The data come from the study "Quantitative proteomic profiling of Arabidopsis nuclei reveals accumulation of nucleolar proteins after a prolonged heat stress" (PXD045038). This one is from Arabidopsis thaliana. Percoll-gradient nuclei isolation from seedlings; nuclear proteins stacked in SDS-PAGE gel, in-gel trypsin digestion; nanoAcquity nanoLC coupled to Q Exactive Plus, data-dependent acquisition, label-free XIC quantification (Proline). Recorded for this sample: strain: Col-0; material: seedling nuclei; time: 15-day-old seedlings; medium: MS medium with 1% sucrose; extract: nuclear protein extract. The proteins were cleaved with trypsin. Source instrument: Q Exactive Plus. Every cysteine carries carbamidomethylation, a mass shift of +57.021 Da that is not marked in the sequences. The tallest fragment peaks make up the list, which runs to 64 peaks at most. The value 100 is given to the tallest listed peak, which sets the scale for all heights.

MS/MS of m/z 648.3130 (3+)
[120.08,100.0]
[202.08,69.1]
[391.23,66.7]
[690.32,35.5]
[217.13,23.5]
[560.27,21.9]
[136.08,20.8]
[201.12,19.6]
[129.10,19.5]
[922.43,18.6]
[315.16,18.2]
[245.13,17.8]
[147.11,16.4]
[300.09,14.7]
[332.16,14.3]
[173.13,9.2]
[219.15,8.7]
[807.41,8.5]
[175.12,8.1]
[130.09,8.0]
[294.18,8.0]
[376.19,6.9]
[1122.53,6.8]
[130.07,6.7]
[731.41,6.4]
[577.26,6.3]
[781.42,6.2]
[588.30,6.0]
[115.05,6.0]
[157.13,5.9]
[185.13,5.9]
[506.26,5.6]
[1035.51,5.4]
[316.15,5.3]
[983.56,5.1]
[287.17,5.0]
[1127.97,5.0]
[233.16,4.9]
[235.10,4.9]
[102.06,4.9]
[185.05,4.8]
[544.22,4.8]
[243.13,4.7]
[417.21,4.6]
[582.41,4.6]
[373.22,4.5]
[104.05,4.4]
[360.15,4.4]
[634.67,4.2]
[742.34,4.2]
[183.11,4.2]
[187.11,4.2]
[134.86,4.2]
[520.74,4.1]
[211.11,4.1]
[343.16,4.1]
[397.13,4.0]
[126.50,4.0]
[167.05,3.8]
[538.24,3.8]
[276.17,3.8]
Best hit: SNIFDPFSLDVW[Oxidation]DPFK (confidence 75%); alternatively something unlisted (confidence 25%)
Observed mass: 1941.917 Da
Interpreted peaks: immonium F at 120.08, y1-18 at 129.10, y1-17 at 130.09, y1 at 147.11, SL-28 internal at 173.13, SL-18 internal at 183.11, b2-17 at 185.05, SL internal at 201.12, b2 at 202.08, PF-28 internal at 217.13, FS internal at 235.10, PF internal at 245.13, y2-18 at 276.17, a3 at 287.17, y2 at 294.18, b3 at 315.16, PFS internal at 332.16, y3-18 at 373.22, IFD internal at 376.19, y3 at 391.23, y4 at 506.26, PFSLD internal at 560.27, b5 at 577.26, y5-18 at 690.32, y6 at 807.41, y7 at 922.43, y8 at 1035.51, y9 at 1122.53